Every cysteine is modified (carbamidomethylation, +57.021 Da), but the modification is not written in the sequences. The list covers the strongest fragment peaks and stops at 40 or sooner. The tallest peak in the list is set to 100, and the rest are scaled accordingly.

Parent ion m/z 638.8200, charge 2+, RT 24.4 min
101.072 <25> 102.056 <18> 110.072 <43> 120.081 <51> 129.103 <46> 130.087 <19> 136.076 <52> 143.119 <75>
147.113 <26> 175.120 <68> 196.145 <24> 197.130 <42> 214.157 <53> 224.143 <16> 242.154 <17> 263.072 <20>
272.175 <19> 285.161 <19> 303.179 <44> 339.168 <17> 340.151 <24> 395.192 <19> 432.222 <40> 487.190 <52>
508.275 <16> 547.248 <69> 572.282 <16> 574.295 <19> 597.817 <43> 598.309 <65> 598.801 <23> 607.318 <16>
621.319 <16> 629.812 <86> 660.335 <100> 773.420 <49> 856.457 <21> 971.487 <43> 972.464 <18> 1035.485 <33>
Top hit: QLDM[Oxidation]ILDEQR
ID confidence: almost certain
Other candidates: none
Formula: C52H89N15O20S
Calculated monoisotopic mass: 1275.6129 Da
Error: +9.8 ppm
Explained intensity: 54%
Bonds covered: 7 of 9
Protein match: Protein ERGIC-53 (LMAN1, P49257)
Taxon: Homo sapiens
Observed mass: 1275.625 Da
Order taken from the database: Q1-L2, D3-M4
Matched peaks:
* 660.335 = y5
* 629.812 = parent-H2O++
* 547.248 = y4
* 175.120 = y1
* 214.157 = a2
* 487.190 = b4-NH3
* 773.420 = y6
* 303.179 = y2
* 971.487 = y8-CH4SO
* 432.222 = y3
* 1035.485 = y8
* 101.072 = a1
* 340.151 = b3-NH3
* 856.457 = y7-CH4SO
* 263.072 = internal-DM[Oxidation]
* 102.056 = imm. E
* 242.154 = b2
* 339.168 = b3-H2O
* 224.143 = b2-H2O

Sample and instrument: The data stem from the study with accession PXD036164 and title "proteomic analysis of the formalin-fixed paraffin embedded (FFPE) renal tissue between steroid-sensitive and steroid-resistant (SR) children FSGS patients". The sample under study is from Homo sapiens. FFPE sections deparaffinized (xylene, ethanol series), lysed/reduced/alkylated at 99°C, trypsin digested, C18 desalted; EASY-nLC 1200 C18 75 min gradient on Q Exactive HF-X, DDA, HCD. For digestion, trypsin was used. MS/MS fragmentation: HCD.